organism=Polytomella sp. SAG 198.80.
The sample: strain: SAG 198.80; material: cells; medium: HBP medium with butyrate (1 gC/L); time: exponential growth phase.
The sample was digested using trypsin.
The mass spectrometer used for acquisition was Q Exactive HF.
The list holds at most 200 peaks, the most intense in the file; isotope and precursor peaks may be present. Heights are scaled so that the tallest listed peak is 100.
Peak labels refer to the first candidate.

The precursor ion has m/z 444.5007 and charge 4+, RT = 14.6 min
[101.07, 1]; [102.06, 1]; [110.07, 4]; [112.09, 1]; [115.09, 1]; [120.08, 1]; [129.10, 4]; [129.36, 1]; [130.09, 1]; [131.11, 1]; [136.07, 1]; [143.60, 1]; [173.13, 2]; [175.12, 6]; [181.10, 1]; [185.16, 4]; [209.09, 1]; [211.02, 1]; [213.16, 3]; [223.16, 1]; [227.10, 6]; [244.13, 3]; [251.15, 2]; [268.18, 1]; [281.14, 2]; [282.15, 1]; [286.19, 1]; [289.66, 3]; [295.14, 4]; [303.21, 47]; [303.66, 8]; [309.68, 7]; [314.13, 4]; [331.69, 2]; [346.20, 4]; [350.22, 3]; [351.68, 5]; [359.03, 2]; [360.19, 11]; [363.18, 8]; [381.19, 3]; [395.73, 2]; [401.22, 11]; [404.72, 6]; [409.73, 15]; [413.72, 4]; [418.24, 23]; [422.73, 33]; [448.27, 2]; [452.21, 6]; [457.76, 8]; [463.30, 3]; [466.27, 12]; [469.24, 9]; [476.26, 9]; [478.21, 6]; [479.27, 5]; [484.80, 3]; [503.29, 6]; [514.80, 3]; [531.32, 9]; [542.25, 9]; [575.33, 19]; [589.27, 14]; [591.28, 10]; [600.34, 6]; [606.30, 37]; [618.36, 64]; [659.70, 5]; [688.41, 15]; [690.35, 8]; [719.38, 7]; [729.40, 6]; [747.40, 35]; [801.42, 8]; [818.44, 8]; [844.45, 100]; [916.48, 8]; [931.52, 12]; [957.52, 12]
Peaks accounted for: 175.12 = y1 +R, 303.21 = y2 +K, 418.24 = y3 +D, 531.32 = y4 +L, 618.36 = y5 +S, 309.68 = y5++, 747.40 = y6 +E, 844.45 = y7 +P, 422.73 = y7++, 282.15 = y7+++, 957.52 = y8 +L, 479.27 = y8++, 244.13 = b2 +KD, 469.24 = b4 +PQ, 606.30 = b5 +H, 303.66 = b5++, 719.38 = b6 +I, 360.19 = b6++, 818.44 = b7 +V, 409.73 = b7++, 931.52 = b8 +L, 466.27 = b8++, 514.80 = b9++ +P, 286.19 = y2-NH3, 143.60 = y2-NH3++, 401.22 = y3-NH3, 600.34 = y5-H2O, 729.40 = y6-H2O, 413.72 = y7-H2O++, 227.10 = b2-NH3, 452.21 = b4-NH3, 589.27 = b5-NH3, 295.14 = b5-NH3++, 351.68 = b6-NH3++, 801.42 = b7-NH3, 457.76 = b8-NH3++, 185.16 = internal IV-CO, 213.16 = internal IV, 223.16 = internal HI-CO, 251.15 = internal HI, 314.13 = internal PES, 350.22 = internal HIV, 363.18 = internal PQH, 463.30 = internal HIVL, 476.26 = internal PQHI, 478.21 = internal DPQH, 542.25 = internal PESLD, 575.33 = internal PQHIV, 688.41 = internal PQHIVL, 101.07 = Imm-Q, 102.06 = Imm-E, 110.07 = Imm-H, 112.09 = Imm-R-NH3
Sequence: KDPQHIVLPESLDKR [almost certain]
Calculated monoisotopic mass: 1773.9737 Da; Error: -0.0 ppm; Bond coverage: 12 of 14; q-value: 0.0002; From protein: Phosphate acetyltransferase (PPAR00522_LOCUS16379, A0A7S0VCB8); Protein positions: 265-279; Stretches of unproven order: K1-D2, P3-Q4